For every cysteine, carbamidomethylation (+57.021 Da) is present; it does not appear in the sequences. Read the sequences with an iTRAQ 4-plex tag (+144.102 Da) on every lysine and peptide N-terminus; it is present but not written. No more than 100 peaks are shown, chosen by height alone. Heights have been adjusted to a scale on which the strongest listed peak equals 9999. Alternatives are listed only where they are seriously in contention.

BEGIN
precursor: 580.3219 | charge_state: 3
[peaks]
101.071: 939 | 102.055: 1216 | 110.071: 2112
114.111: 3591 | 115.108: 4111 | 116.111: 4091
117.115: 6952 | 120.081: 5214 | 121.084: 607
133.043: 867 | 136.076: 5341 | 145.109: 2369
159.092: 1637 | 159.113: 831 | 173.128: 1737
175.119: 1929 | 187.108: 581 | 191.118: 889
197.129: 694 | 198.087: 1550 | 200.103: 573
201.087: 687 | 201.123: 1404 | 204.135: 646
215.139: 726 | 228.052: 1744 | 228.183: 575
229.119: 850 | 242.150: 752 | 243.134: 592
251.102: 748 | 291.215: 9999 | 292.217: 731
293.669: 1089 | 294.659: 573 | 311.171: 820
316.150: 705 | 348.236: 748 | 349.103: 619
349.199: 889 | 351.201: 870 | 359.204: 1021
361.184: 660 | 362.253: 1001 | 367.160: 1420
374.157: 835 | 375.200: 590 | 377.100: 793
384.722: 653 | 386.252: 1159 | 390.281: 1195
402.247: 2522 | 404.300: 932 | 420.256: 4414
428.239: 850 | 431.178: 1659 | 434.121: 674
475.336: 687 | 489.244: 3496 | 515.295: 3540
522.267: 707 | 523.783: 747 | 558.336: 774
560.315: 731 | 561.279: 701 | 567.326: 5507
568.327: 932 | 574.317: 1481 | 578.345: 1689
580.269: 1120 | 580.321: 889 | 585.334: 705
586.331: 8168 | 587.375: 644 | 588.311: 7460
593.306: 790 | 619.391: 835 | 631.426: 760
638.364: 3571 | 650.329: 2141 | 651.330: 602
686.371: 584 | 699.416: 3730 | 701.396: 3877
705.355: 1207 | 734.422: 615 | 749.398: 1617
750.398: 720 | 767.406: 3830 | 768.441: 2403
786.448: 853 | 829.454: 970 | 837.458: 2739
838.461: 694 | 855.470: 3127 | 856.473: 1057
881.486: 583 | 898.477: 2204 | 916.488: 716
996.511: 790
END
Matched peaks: Imm-Q (101.071), Imm-E (102.055), tag reporter (114.111), tag reporter (115.108), tag reporter (116.111), tag reporter (117.115), Imm-F (120.081), Imm-F+i (121.084), tag ion (145.109), SV-CO internal (159.113), LS-CO internal (173.128), SV internal (187.108), EA internal (201.087), LS internal (201.123), VE internal (229.119), y1 (291.215), y1+i (292.217), y4-NH3^2 (311.171), SVE internal (316.150), y5-H2O^2 (375.200), b2 (386.252), y2-H2O (402.247), y2 (420.256), b3 (515.295), a4 (558.336), y3 (567.326), y3+i (568.327), parent-H2O^3 (574.317), parent^3 (580.321), b4 (586.331), y4 (638.364), b5 (699.416), y5-H2O (749.398), y5-H2O+i (750.398), y5 (767.406), b6-H2O (768.441), b6 (786.448), b7-H2O (855.470), b7-H2O+i (856.473)
Best candidate: LQEALSSVEAFEK
How sure: 99%
Modifications: only the fixed ones; Precursor mass error: +2.7 ppm; Explained intensity: 56%; Species: Mus musculus; Neutral mass: 1737.944 Da

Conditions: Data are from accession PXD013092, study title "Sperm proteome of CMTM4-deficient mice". Origin (species): Mus musculus. The sample: material: sperm; itraq mix: Cmtm4 knockout and wild type. Digestion of the proteins employed trypsin. Spectra from Q Exactive.